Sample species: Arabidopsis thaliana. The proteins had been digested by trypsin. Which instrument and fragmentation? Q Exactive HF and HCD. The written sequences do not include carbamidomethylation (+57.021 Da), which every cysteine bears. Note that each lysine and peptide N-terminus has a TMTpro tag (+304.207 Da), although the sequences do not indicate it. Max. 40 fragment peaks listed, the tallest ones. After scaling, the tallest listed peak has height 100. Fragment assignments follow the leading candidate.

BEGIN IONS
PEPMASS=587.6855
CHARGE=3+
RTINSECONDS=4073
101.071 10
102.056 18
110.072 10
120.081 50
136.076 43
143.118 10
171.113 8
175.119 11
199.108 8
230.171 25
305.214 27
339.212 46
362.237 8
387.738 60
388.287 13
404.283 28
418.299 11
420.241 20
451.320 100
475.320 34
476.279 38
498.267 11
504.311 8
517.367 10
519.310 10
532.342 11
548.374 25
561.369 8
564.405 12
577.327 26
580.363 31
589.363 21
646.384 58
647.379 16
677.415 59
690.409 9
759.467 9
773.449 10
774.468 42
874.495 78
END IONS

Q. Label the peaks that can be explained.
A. {"y1+": 451.320, "y2+": 580.363, "y3+": 677.415, "y3++": 339.212, "y4+": 774.468, "y4++": 387.738, "b1+": 362.237, "b2+": 476.279, "b3+": 589.363, "b4+": 646.384, "b5+": 759.467, "b6+": 874.495, "a3+": 561.369, "internal-LG-CO": 143.118, "internal-LG": 171.113, "E immonium": 102.056, "whole tag": 305.214}

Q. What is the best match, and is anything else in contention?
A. GNLGIDLPPEK (prob. 99%)

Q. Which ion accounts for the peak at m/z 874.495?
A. m/z 874.495 represents b6+, namely the first 6 residues (GNLGID), charge 1+.